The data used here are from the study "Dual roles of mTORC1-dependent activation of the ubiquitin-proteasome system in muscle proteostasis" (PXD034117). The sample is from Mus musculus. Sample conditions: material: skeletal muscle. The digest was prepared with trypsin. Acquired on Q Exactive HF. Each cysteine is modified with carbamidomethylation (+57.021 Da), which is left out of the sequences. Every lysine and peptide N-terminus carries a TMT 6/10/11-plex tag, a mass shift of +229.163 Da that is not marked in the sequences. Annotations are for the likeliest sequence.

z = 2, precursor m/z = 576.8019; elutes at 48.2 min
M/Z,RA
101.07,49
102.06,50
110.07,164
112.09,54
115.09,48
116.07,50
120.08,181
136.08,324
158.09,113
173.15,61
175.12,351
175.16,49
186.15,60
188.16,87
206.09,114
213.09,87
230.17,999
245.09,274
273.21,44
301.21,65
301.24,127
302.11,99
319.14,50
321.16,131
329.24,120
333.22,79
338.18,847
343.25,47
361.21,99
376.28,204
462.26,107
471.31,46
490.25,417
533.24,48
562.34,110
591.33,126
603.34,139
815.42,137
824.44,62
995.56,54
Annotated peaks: 175.12: y1, 338.18: y2, 361.21: b1, 490.25: b2, 603.34: b3, 815.42: b5, 158.09: y1-NH3, 321.16: y2-NH3, 533.24: y4-NH3, 333.22: a1, 462.26: a2, 213.09: int. PD, 102.06: immonium E, 112.09: immonium R-NH3, 136.08: immonium Y, 230.17: intact tag
Candidate: MELPDYR
Estimated probability: 99%
PTMs: only the fixed ones
Calculated monoisotopic mass: 1151.5848 Da
Explained intensity: 63%
Backbone bonds with an ion: 5 of 6
Species: Mus musculus
Precursor neutral mass: 1151.589 Da
Order taken from the database: P4-D5